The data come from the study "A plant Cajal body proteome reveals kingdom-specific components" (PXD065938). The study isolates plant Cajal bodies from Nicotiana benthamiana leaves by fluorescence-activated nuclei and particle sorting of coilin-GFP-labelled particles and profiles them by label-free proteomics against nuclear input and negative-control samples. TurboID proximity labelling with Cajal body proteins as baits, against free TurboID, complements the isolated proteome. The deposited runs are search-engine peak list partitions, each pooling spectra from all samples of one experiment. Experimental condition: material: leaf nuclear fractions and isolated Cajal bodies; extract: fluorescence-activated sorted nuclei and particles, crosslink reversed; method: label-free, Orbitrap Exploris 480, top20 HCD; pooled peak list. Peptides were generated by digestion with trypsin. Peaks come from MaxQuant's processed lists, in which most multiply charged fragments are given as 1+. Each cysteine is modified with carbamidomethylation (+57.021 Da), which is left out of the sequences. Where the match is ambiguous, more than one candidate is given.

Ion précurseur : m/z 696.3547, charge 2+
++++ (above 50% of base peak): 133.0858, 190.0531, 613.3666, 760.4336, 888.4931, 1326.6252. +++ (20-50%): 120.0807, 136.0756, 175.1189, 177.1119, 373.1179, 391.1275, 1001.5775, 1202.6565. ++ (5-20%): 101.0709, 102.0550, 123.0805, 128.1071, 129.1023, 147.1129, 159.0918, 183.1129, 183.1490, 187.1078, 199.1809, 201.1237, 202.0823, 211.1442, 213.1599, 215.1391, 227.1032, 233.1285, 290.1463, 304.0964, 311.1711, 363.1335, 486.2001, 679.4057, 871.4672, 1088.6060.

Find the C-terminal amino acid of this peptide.
It is arginine (R).

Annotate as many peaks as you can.
175.1189 y1 +R; 290.1463 y2 +D; 613.3666 y5 +PLL; 760.4336 y6 +F; 888.4931 y7 +Q; 1001.5775 y8 +I; 1088.6060 y9 +S; 1202.6565 y10 +N; 190.0531 b1 +[Acetyl]-M[Oxidation]; 304.0964 b2 +N; 391.1275 b3 +S; 871.4672 y7-NH3; 373.1179 b3-H2O; 486.2001 b4-H2O; 363.1335 a3; 183.1129 SI-H2O internal; 183.1490 PL-CO internal; 201.1237 SI internal; 202.0823 NS internal; 211.1442 PL internal; 101.0709 imm. Q; 120.0807 imm. F

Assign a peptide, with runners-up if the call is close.
[Acetyl]-M[Oxidation]NSIQFPLLDR
Assignment confidence: 0.99
Lower-ranked matches: none